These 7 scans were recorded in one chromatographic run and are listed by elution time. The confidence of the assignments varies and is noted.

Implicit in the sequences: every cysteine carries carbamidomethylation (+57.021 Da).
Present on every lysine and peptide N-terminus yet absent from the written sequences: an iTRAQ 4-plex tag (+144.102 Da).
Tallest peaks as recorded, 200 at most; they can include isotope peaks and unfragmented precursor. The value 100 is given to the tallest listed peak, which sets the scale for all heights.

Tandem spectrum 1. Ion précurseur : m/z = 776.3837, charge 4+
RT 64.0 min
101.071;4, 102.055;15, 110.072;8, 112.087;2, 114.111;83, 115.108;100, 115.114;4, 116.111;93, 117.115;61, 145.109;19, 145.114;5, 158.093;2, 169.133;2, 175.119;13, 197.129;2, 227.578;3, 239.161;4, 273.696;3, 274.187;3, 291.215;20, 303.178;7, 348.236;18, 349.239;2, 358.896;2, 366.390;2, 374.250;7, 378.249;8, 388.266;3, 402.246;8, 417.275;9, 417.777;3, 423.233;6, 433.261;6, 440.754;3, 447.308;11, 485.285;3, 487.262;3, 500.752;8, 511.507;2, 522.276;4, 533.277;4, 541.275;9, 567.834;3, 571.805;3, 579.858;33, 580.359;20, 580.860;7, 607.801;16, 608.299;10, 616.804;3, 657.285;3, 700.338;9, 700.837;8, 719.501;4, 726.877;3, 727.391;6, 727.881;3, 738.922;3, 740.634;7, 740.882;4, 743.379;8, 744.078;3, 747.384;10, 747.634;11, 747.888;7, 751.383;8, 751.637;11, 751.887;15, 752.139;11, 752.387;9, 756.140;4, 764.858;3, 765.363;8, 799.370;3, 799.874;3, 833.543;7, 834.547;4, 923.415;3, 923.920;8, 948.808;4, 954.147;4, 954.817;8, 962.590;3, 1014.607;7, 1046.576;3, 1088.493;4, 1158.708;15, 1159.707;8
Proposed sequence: GTVTGERQS(ph)GDGQESTEPVENKVGK isolated at M+1
Probability correct: 80%
Other possibilities: GTVT(ph)GERQSGDGQESTEPVENKVGK isolated at M+1, probability 15%
Localization is not certain.
Annotated peaks for the leading candidate:
* 115.108 = reporter
* 116.111 = reporter
* 114.111 = reporter
* 117.115 = reporter
* 579.858 = y8^2
* 291.215 = y1
* 580.359 = y8^2+i
* 145.109 = cleaved tag
* 348.236 = y2
* 607.801 = b11-H3PO4^2
* 751.887 = p-H3PO4^4+i
* 1158.708 = y8
* 102.055 = imm(E)
* 751.637 = p-H3PO4^4
* 447.308 = y3
* 752.139 = p-H3PO4^4+2i
* 608.299 = b11-H3PO4^2+i
* 700.338 = b13-H3PO4^2
* 752.387 = p-H3PO4^4+3i
* 417.275 = y5^2
* 765.363 = b14-H3PO4^2+i
* 700.837 = b13-H3PO4^2+i
* 402.246 = b3
* 1159.707 = y8+i
* 923.920 = b17-H3PO4^2+i
* 374.250 = a3
* 580.860 = y8^2+2i
* 303.178 = b2
* 833.543 = y5
* 423.233 = b7^2
* 834.547 = y5+i
* 101.071 = imm(Q)
* 115.114 = reporter
* 719.501 = y4
* 962.590 = y6
* 485.285 = b4-H2O
* 923.415 = b17-H3PO4^2
* 417.777 = y5^2+i
* 487.262 = b8^2
* 274.187 = y1-NH3
* 764.858 = b14-H3PO4^2
* 197.129 = int(PV)
* 169.133 = int(PV-CO)
* 349.239 = y2+i
* 112.087 = imm(R-NH3)

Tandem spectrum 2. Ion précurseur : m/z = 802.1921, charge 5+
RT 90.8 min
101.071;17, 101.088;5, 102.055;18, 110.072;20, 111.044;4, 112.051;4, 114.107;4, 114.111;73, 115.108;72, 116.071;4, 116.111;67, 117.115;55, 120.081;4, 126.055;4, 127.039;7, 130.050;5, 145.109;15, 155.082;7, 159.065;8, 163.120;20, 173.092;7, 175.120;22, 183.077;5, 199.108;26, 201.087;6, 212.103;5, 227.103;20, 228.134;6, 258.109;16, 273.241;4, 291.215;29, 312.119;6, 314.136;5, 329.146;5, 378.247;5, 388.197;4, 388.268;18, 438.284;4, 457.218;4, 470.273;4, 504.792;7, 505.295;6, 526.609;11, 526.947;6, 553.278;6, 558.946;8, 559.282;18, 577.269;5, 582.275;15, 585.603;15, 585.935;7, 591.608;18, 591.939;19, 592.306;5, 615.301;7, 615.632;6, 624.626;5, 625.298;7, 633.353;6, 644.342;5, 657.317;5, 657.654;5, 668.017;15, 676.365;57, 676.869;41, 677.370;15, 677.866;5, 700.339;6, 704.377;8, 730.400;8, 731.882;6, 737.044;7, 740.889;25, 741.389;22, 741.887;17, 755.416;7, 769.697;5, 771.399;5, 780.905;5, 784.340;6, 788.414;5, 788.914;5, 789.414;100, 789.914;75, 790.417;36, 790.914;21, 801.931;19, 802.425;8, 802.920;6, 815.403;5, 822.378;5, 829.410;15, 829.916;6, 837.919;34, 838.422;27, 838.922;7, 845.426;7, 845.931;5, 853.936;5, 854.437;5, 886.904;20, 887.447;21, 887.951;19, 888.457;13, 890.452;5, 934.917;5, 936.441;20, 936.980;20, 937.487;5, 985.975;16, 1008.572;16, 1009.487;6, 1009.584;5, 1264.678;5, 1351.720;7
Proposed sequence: QDS(ph)NRSEKETTQVVQEAEPESGAQPRPGYFK isolated at M+2
Probability correct: 70%
Other possibilities: QDSNRS(ph)EKETTQVVQEAEPESGAQPRPGYFK isolated at M+2, probability 15%; QDSNRSEKET(ph)TQVVQEAEPESGAQPRPGYFK isolated at M+2, probability 5%
Localization is not certain.
Annotated peaks for the leading candidate:
* 789.414 = y13^2
* 789.914 = y13^2+i
* 114.111 = reporter
* 115.108 = reporter
* 116.111 = reporter
* 676.365 = y11^2
* 117.115 = reporter
* 676.869 = y11^2+i
* 790.417 = y13^2+2i
* 837.919 = b12-H3PO4^2
* 291.215 = y1
* 838.422 = b12-H3PO4^2+i
* 199.108 = int(EP-CO)
* 740.889 = y12^2
* 741.389 = y12^2+i
* 790.914 = y13^2+3i
* 887.447 = b13-H3PO4^2
* 227.103 = int(EP)
* 936.980 = b14-H3PO4^2
* 936.441 = b13^2
* 886.904 = b12^2
* 887.951 = b13-H3PO4^2+i
* 591.939 = b12^3+i
* 102.055 = imm(E)
* 591.608 = b12^3
* 741.887 = y12^2+2i
* 101.071 = imm(Q)
* 258.109 = int(QE)
* 985.975 = b14^2
* 1008.572 = y7
* 145.109 = cleaved tag
* 677.370 = y11^2+2i
* 888.457 = b13-H3PO4^2+2i
* 526.609 = y13^3
* 173.092 = int(EA-CO)
* 1351.720 = y11
* 755.416 = y5
* 155.082 = int(PG)
* 845.426 = y14-NH3^2
* 838.922 = b12-H3PO4^2+2i
* 504.792 = y7^2
* 700.339 = b15^3
* 526.947 = y13^3+i
* 505.295 = y7^2+i
* 731.882 = y12-H2O^2
* 201.087 = int(EA)
* 1009.487 = y17-NH3^2
* 228.134 = int(QV)
* 937.487 = b14-H3PO4^2+i
* 1009.584 = y7+i
* 657.317 = b8^2
* 677.866 = y11^2+3i
* 624.626 = b13^3
* 314.136 = int(PES)
* 853.936 = y14^2
* 780.905 = y13-NH3^2
* 1264.678 = y10
* 845.931 = y14-NH3^2+i
* 854.437 = y14^2+i
* 183.077 = int(EA-H2O)
* 329.146 = int(QEA)
* 438.284 = y2
* 114.107 = reporter
* 120.081 = imm(F)
* 388.197 = b2
* 457.218 = b3-H3PO4

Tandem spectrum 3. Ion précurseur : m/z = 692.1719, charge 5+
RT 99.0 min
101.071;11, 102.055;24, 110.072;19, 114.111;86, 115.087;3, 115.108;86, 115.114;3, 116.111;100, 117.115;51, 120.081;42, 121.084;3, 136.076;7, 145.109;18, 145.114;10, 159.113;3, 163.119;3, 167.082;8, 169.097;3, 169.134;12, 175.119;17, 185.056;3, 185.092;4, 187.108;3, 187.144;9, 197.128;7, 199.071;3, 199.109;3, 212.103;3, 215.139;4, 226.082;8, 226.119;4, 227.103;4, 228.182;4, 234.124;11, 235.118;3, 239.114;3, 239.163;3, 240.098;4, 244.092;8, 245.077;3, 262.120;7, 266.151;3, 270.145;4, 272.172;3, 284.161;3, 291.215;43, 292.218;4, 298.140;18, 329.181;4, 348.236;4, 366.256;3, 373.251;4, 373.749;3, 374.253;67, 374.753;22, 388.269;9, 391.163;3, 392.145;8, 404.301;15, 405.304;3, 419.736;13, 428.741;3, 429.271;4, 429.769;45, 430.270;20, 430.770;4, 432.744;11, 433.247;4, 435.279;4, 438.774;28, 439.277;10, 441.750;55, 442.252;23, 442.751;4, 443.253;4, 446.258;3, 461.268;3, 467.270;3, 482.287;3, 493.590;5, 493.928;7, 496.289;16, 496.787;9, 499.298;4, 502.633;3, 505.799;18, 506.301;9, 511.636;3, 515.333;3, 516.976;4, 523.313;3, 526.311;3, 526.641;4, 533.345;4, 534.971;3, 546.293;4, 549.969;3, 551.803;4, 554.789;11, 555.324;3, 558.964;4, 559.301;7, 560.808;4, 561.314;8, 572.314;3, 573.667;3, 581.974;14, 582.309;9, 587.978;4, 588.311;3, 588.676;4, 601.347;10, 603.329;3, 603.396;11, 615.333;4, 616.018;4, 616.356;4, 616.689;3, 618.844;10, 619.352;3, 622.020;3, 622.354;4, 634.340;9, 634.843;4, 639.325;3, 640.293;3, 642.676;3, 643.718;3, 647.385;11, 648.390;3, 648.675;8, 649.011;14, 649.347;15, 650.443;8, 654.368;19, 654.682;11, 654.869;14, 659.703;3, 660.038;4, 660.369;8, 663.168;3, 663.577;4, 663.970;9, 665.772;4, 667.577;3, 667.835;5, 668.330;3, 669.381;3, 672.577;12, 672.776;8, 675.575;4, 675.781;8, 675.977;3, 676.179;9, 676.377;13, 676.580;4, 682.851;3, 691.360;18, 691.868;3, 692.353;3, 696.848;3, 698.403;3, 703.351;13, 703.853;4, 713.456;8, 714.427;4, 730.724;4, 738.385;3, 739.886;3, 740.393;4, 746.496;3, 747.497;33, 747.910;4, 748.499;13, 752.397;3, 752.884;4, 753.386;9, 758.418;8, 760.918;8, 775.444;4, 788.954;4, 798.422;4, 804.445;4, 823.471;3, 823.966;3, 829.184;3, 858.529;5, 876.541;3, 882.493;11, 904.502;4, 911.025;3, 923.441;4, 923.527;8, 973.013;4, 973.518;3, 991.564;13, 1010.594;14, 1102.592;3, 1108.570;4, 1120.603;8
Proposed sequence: VTRPNTS(ph)PEKPVSVTINFEDEPSKK isolated at M+1
Probability correct: 85%
Other possibilities: VTRPNT(ph)SPEKPVSVTINFEDEPSKK isolated at M+1, probability 5%
Localization is not certain.
Elemental formula: C138[13C]12H248N37[15N]4O49P; Share of listed intensity explained: 60%
Annotated peaks for the leading candidate:
* 116.111 = reporter
* 114.111 = reporter
* 115.108 = reporter
* 374.253 = y4^2
* 441.750 = b7-H3PO4^2
* 117.115 = reporter
* 429.769 = y5-H2O^2
* 291.215 = y1
* 120.081 = imm(F)
* 747.497 = y4
* 438.774 = y5^2
* 102.055 = imm(E)
* 442.252 = b7-H3PO4^2+i
* 374.753 = y4^2+i
* 430.270 = y5-H2O^2+i
* 145.109 = cleaved tag
* 496.289 = y6^2
* 991.564 = y6
* 748.499 = y4+i
* 169.134 = int(PV-CO)
* 554.789 = b9-H3PO4^2
* 882.493 = b7-H3PO4
* 234.124 = int(NF-CO)
* 654.682 = b15^3
* 439.277 = y5^2+i
* 187.144 = int(TI-CO)
* 634.340 = y8^2
* 496.787 = y6^2+i
* 660.369 = y15^3+i
* 392.145 = int(FED)
* 650.443 = y3
* 561.314 = y7^2+i
* 1120.603 = y7
* 167.082 = int(PS-H2O)
* 493.928 = b10^3+i
* 559.301 = b12^3+i
* 262.120 = int(NF)
* 197.128 = int(PV)
* 858.529 = y5-H2O
* 493.590 = b10^3
* 634.843 = y8^2+i
* 430.770 = y5-H2O^2+2i
* 551.803 = y7-H2O^2
* 185.092 = int(PS)
* 660.038 = y15^3
* 560.808 = y7^2
* 227.103 = int(PE)
* 788.954 = b12-H3PO4^2
* 443.253 = b7-H3PO4^2+3i
* 798.422 = y11^2
* 747.910 = y10^2
* 558.964 = b12^3
* 442.751 = b7-H3PO4^2+2i
* 292.218 = y1+i
* 215.139 = int(TI)
* 740.393 = b10^2+i
* 973.013 = b15-NH3^2
* 499.298 = int(PEK)
* 587.978 = b13^3
* 329.181 = int(TIN)
* 187.108 = int(VS)
* 682.851 = y9-NH3^2
* 266.151 = int(PVS-H2O)
* 159.113 = int(VS-CO)
* 973.518 = b15-NH3^2+i
* 245.077 = int(ED)
* 739.886 = b10^2
* 115.114 = reporter
* 212.103 = int(PN)
* 588.311 = b13^3+i
* 1102.592 = y7-H2O
* 121.084 = imm(F)+i
* 876.541 = y5
* 391.163 = int(NFE)
* 199.109 = int(PE-CO)
* 169.097 = int(VS-H2O)
* 284.161 = int(PVS)

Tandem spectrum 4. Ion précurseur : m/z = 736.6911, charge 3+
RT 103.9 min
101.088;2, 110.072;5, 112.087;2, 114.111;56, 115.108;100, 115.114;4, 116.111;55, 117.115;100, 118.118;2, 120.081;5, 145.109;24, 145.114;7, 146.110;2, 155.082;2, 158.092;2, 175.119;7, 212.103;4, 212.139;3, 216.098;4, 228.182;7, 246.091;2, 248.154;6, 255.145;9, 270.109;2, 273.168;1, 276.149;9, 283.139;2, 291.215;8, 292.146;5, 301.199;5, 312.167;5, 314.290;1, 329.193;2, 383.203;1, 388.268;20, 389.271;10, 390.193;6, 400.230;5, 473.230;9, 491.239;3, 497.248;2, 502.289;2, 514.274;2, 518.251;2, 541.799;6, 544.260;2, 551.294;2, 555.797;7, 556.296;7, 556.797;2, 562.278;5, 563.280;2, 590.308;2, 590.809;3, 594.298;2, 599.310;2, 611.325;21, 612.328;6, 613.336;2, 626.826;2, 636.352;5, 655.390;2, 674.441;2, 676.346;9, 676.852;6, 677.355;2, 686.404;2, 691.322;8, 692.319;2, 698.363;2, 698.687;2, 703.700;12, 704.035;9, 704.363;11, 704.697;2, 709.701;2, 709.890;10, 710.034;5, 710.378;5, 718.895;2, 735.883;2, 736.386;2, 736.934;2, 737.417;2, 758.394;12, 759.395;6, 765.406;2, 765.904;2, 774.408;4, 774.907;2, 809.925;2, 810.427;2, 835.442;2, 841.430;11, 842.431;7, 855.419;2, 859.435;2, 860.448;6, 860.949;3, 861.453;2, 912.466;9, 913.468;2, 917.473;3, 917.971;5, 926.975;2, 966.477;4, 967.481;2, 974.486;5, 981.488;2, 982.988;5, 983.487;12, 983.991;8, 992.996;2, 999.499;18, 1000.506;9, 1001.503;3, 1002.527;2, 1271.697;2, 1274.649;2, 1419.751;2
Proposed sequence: MNTAEFKSAT(ph)FPNAGPR isolated at M+1
Probability correct: 85%
Other possibilities: MNTAEFKS(ph)ATFPNAGPR isolated at M+1, probability 10%
Localization is not certain.
Elemental formula: C88[13C]6H148N25[15N]2O30PS; Share of listed intensity explained: 79%
Annotated peaks for the leading candidate:
* 115.108 = reporter
* 117.115 = reporter
* 114.111 = reporter
* 116.111 = reporter
* 145.109 = cleaved tag
* 611.325 = y6
* 999.499 = y10-H3PO4
* 758.394 = y7
* 703.700 = p-H3PO4^3
* 841.430 = y8-H3PO4
* 704.363 = p-H3PO4^3+2i
* 709.890 = y12-H3PO4^2
* 473.230 = b3-H2O
* 676.346 = b10-H3PO4^2
* 255.145 = y2-NH3
* 276.149 = b1
* 704.035 = p-H3PO4^3+i
* 912.466 = y9-H3PO4
* 1000.506 = y10-H3PO4+i
* 691.322 = b5
* 555.797 = b7^2
* 175.119 = y1
* 842.431 = y8-H3PO4+i
* 556.296 = b7^2+i
* 612.328 = y6+i
* 759.395 = y7+i
* 390.193 = b2
* 860.448 = y15-H3PO4^2
* 676.852 = b10-H3PO4^2+i
* 248.154 = a1
* 312.167 = y3-NH3
* 917.971 = y16-H3PO4^2+i
* 562.278 = b4
* 120.081 = imm(F)
* 400.230 = y4
* 636.352 = y11-H3PO4^2
* 212.103 = int(PN)
* 774.408 = y13-H3PO4^2
* 216.098 = int(NT)
* 115.114 = reporter
* 860.949 = y15-H3PO4^2+i
* 491.239 = b3
* 590.809 = b8-H2O^2+i
* 1001.503 = y10-H3PO4+2i
* 917.473 = y16-H3PO4^2
* 590.308 = b8-H2O^2
* 810.427 = y14-H3PO4^2+i
* 497.248 = y5-NH3
* 613.336 = y6+2i
* 556.797 = b7^2+2i
* 155.082 = int(GP)
* 594.298 = y6-NH3
* 774.907 = y13-H3PO4^2+i
* 599.310 = b8^2
* 809.925 = y14-H3PO4^2
* 913.468 = y9-H3PO4+i
* 118.118 = reporter+i
* 112.087 = imm(R-NH3)
* 514.274 = y5
* 704.697 = p-H3PO4^3+3i
* 329.193 = y3
* 158.092 = y1-NH3
* 861.453 = y15-H3PO4^2+2i
* 563.280 = b4+i
* 1271.697 = y11-H3PO4
* 677.355 = b10-H3PO4^2+2i
* 692.319 = b5+i
* 146.110 = cleaved tag+i
* 283.139 = int(PNA)
* 383.203 = y4-NH3

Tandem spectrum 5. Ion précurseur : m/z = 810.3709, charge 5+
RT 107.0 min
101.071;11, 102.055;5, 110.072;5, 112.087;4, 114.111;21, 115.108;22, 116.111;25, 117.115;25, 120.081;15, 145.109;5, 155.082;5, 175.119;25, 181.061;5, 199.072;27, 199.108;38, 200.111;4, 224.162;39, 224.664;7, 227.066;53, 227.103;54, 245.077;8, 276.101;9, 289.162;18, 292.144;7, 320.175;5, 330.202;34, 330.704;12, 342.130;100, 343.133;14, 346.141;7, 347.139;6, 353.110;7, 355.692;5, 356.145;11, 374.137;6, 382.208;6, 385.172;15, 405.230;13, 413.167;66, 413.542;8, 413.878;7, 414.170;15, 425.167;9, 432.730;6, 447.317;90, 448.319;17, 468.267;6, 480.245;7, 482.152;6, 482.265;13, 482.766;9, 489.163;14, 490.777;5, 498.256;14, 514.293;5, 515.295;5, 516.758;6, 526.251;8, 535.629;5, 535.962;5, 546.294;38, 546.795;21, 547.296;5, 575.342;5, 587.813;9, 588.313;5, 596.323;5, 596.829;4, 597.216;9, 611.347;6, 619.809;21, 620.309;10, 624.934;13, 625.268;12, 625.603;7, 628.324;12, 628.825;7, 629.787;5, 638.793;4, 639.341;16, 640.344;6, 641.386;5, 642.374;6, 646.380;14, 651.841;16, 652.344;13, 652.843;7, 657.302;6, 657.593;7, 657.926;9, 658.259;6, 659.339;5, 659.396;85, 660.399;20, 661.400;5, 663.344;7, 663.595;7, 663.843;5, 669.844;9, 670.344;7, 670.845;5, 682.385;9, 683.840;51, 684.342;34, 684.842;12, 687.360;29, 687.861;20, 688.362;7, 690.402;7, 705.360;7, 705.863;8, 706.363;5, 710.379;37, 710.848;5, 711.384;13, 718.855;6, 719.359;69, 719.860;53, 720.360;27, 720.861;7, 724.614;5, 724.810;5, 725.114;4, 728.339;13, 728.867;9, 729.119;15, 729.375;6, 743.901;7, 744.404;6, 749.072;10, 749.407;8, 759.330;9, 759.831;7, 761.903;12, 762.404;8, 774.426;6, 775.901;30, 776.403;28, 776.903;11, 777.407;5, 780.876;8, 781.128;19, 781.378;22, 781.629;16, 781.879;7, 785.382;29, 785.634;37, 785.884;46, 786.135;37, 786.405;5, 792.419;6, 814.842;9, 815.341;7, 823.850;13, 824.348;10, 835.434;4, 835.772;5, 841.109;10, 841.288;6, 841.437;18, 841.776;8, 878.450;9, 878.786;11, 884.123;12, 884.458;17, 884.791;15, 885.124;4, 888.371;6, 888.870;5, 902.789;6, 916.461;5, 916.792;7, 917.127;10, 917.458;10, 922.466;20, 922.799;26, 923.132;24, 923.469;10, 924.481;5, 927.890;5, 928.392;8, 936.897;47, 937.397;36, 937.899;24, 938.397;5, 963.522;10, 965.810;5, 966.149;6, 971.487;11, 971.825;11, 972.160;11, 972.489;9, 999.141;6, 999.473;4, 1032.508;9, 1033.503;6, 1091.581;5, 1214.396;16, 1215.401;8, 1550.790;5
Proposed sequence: TAAKSPDLSNQNSDQANEEWETASESSDFASERR isolated at M+2
Probability correct: 35%
Annotated peaks:
* 117.115 = reporter
* 116.111 = reporter
* 175.119 = y1
* 115.108 = reporter
* 114.111 = reporter
* 120.081 = imm(F)
* 101.071 = imm(Q)
* 102.055 = imm(E)
* 145.109 = cleaved tag
* 112.087 = imm(R-NH3)

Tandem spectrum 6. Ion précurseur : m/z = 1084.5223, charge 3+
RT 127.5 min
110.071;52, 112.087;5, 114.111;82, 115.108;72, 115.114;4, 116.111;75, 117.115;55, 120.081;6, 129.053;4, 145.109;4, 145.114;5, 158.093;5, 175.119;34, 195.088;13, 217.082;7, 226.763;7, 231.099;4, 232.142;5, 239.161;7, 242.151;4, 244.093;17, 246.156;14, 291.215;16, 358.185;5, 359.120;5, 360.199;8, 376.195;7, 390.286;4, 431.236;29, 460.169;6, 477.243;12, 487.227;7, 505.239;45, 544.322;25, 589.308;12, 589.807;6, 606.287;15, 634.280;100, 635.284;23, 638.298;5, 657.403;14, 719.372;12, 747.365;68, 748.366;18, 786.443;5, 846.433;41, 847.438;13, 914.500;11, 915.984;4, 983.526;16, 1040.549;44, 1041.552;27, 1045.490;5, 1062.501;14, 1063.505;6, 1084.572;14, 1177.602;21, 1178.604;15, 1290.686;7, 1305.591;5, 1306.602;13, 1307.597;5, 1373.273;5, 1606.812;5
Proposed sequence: SGSEEIVTDAGDLQAGTSLHGS(ph)QELLANAR isolated at M+1
Probability correct: 95%
Elemental formula: C128[13C]3H217N39[15N]O54P; Share of listed intensity explained: 93%
Annotated peaks:
* 634.280 = b5
* 114.111 = reporter
* 116.111 = reporter
* 115.108 = reporter
* 747.365 = b6
* 117.115 = reporter
* 110.071 = imm(H)
* 505.239 = b4
* 1040.549 = y10-H3PO4
* 846.433 = b7
* 175.119 = y1
* 431.236 = y4
* 1041.552 = y10-H3PO4+i
* 544.322 = y5
* 635.284 = b5+i
* 1177.602 = y11-H3PO4
* 748.366 = b6+i
* 244.093 = int(DAG)
* 983.526 = y9-H3PO4
* 1178.604 = y11-H3PO4+i
* 606.287 = a5
* 246.156 = y2
* 1062.501 = b9
* 657.403 = y6
* 1306.602 = b12+i
* 195.088 = int(HG)
* 847.438 = b7+i
* 589.308 = y11-H3PO4^2
* 477.243 = a4
* 719.372 = a6
* 914.500 = y8
* 360.199 = y3
* 1290.686 = y12-H3PO4
* 487.227 = b4-H2O
* 376.195 = b3
* 217.082 = int(SE)
* 1063.505 = b9+i
* 589.807 = y11-H3PO4^2+i
* 786.443 = y7
* 112.087 = imm(R-NH3)
* 358.185 = b3-H2O
* 638.298 = y11^2
* 158.093 = y1-NH3
* 1305.591 = b12
* 1606.812 = y16-H3PO4
* 359.120 = int(DAGD)
* 1307.597 = b12+2i
* 232.142 = b1
* 145.109 = cleaved tag
* 242.151 = int(LQ)
* 115.114 = reporter

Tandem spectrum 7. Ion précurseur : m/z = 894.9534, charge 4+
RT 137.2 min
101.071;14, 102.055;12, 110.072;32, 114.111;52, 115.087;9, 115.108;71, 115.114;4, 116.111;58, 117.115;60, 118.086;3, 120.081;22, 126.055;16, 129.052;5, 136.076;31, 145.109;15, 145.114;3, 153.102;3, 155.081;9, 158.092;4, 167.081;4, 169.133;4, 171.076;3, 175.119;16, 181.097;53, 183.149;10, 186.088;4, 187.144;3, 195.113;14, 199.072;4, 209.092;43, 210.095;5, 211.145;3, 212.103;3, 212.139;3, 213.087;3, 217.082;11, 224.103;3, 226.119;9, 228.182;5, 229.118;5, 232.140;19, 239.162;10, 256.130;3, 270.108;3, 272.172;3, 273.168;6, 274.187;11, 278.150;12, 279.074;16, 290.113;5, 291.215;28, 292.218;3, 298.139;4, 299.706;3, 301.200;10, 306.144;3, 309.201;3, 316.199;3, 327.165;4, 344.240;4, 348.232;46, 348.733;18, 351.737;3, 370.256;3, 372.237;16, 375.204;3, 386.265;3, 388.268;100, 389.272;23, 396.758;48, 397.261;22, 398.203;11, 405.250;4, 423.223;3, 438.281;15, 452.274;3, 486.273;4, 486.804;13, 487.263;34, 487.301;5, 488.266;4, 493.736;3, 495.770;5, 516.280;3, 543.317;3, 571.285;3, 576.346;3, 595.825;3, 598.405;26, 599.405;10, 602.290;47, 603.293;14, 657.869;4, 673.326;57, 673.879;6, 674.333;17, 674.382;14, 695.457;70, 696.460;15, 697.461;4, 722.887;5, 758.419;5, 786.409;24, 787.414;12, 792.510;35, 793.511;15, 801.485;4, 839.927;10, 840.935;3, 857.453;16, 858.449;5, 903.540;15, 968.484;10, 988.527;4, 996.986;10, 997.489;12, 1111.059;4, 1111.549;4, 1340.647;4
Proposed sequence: GAVDDAIAFGEKTDQEGLNASQPT(ph)PPPLPK isolated at M+1
Probability correct: 50%
Other possibilities: GAVDDAIAFGEKTDQEGLN(deam)ASQPT(ph)PPPLPK, probability 40%; GAVDDAIAFGEKTDQEGLNASQ(deam)PT(ph)PPPLPK, probability 5%
The 1 Da shift has two readings: isotope or deamidation.
Annotated peaks for the leading candidate:
* 388.268 = y2
* 115.108 = reporter
* 695.457 = y5
* 117.115 = reporter
* 116.111 = reporter
* 673.326 = b6
* 114.111 = reporter
* 396.758 = y6^2
* 602.290 = b5
* 348.232 = y5^2
* 792.510 = y6
* 487.263 = b4
* 291.215 = y1
* 598.405 = y4
* 786.409 = b7
* 389.272 = y2+i
* 397.261 = y6^2+i
* 120.081 = imm(F)
* 348.733 = y5^2+i
* 674.333 = b6+i
* 857.453 = b8
* 372.237 = b3
* 279.074 = int(PT(ph))
* 793.511 = y6+i
* 145.109 = cleaved tag
* 438.281 = y7-H3PO4^2
* 696.460 = y5+i
* 101.071 = imm(Q)
* 195.113 = int(PP)
* 603.293 = b5+i
* 486.804 = y8-H3PO4^2
* 997.489 = b17^2+i
* 787.414 = b7+i
* 102.055 = imm(E)
* 274.187 = y1-NH3
* 217.082 = int(TD)
* 839.927 = b14^2
* 996.986 = b17^2
* 599.405 = y4+i
* 968.484 = b16^2
* 183.149 = int(PL-CO)
* 226.119 = int(QP)
* 273.168 = b2
* 858.449 = b8+i
* 758.419 = a7
* 722.887 = b12-H2O^2
* 344.240 = a3
* 186.088 = int(NA)
* 199.072 = int(TD-H2O)
* 697.461 = y5+2i
* 158.092 = int(NA-CO)
* 115.114 = reporter
* 488.266 = b4+i
* 405.250 = int(PPPL)
* 370.256 = y2-H2O
* 211.145 = int(PL)
* 292.218 = y1+i
* 299.706 = y4^2

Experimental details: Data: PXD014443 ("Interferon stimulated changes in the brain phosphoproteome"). Organism of origin: Mus musculus. Experimental condition: material: primary astrocytes; extract: singly phosphorylated peptides; fraction: 2. The enzyme used for digestion was trypsin. The spectra were recorded on Q Exactive.